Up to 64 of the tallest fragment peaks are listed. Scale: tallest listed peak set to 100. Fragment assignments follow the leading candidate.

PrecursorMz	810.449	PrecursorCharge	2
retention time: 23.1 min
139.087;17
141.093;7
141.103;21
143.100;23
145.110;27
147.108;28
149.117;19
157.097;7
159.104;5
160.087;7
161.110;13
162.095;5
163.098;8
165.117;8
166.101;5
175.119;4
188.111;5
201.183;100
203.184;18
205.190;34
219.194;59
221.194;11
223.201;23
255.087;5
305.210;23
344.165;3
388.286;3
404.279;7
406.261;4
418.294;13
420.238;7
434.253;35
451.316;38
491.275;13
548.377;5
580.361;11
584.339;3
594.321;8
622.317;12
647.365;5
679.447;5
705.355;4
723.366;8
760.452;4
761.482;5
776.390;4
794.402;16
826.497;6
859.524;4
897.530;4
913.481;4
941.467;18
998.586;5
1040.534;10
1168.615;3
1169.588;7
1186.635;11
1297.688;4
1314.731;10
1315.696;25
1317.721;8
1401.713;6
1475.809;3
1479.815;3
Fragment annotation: y1 at 451.316, y2 at 580.361, y4 at 826.497, y5 at 897.530, y6 at 998.586, y8 at 1186.635, b1 at 434.253, b2 at 491.275, b3 at 622.317, b4 at 723.366, b5 at 794.402, b6 at 941.467, b7 at 1040.534, b8 at 1169.588, y8-H2O at 1168.615, b4-H2O at 705.355, b5-H2O at 776.390, a1 at 406.261, a3 at 594.321, intact tag at 305.210
Assignment: [iTRAQ8plex]-EGMTAFVEK[iTRAQ8plex]
P(correct): 99%
Mods: an iTRAQ 8-plex tag on the N-terminus and an iTRAQ 8-plex tag on K9
Elemental formula: C58[13C]14H118N16[15N]2O21S
Theoretical neutral mass: 1618.8850 Da
Explained intensity: 29%
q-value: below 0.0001
Protein: Enoyl-CoA hydratase, mitochondrial (A0A3Q1EFF0)
Position in protein: 275-283
Observed mass: 1618.883 Da
Residues the ladder does not order: none

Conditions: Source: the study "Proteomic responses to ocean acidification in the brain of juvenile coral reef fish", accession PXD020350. Organism of origin: Acanthochromis polyacanthus. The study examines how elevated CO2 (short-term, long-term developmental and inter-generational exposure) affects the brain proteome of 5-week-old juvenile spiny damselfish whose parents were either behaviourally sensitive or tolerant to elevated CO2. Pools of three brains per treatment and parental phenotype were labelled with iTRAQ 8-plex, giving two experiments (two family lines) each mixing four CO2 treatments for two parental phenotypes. Experimental condition: material: whole brain; time: juvenile, 5 weeks old; extract: protein, tryptic peptides, SCX fractionated; mixed channels: control and elevated CO2 (short-term, long-term, inter-generational) for sensitive and tolerant parental phenotypes. The digest was prepared with trypsin. The mass spectrometer was Q Exactive HF.